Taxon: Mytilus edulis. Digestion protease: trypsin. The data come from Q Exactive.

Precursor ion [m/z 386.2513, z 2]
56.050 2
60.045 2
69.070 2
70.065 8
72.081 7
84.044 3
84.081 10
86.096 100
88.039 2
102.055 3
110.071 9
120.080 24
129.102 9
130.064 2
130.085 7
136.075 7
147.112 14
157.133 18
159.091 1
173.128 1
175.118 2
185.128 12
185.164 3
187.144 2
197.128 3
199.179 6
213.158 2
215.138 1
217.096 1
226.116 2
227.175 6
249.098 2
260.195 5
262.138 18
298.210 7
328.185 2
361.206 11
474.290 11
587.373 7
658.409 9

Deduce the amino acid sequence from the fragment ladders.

Neutral mass 770.488 Da (precursor m/z 386.2513, 2+).

y series read C-terminus first; origin at water plus a proton (19.018):
y1 147.112: +128.094 = K
y2 262.138: +115.026 = D
y3 361.206: +99.068 = V
y4 474.290: +113.084 = L/I
y5 587.373: +113.083 = L/I
y6 658.409: +71.036 = A
How far from the last y ion to MH+? 113.09 = L/I

b series (read from the N-terminus; start 1.007, a proton):
b2 185.128: +184.121 = a gap that could be A + L/I
b3 298.210: +113.082 = L/I

Matched to LAILVDK, 770.490 Da calc. Caveat: nothing in these steps tells L from I.

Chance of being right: 99%
Ion assignments:
  72.08 imm V
  84.08 imm K-NH3
  86.10 imm L/I
  88.04 imm D
  129.10 y1-H2O
  130.09 y1-NH3
  147.11 y1
  157.13 a2
  185.13 b2
  185.16 int(LV-CO)
  199.18 int(IL-CO)
  213.16 int(LV)
  227.18 int(IL)
  262.14 y2
  298.21 b3
  328.19 int(LVD)
  361.21 y3
  474.29 y4
  587.37 y5
  658.41 y6